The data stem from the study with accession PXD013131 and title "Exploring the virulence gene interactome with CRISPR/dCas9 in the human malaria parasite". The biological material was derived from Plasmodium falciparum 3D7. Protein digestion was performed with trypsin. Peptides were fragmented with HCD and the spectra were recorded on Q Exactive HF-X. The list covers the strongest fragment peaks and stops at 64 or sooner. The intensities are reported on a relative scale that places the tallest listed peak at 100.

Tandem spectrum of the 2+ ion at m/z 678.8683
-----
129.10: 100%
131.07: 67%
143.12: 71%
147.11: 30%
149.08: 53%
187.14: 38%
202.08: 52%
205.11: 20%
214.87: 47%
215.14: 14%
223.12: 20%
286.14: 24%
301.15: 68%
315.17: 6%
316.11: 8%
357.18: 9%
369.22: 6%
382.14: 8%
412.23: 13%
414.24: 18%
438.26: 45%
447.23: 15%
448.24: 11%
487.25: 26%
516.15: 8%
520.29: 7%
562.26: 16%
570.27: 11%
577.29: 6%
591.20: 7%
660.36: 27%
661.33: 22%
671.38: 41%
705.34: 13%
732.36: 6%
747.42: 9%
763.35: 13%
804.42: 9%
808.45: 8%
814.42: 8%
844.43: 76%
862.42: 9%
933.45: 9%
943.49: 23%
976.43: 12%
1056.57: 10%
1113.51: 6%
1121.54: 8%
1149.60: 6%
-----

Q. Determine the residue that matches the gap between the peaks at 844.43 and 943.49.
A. The residue matching the gap of 99.06 is valine (V), residue mass 99.07.

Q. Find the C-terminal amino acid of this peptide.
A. Lysine [K].

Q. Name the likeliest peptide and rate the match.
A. {"SNVLVPSTFHQK": "firm, 99%"}

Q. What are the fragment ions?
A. 129.10 (y1-H2O); 844.43 (y7); 301.15 (b3); 202.08 (b2); 147.11 (y1); 286.14 (int PST); 943.49 (y8); 414.24 (b4); 412.23 (y3); 570.27 (int PSTFH); 1056.57 (y9); 520.29 (y9-NH3++)

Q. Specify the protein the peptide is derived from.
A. Uncharacterized protein (PF3D7_0706500, C0H4L6), residues 205 to 216.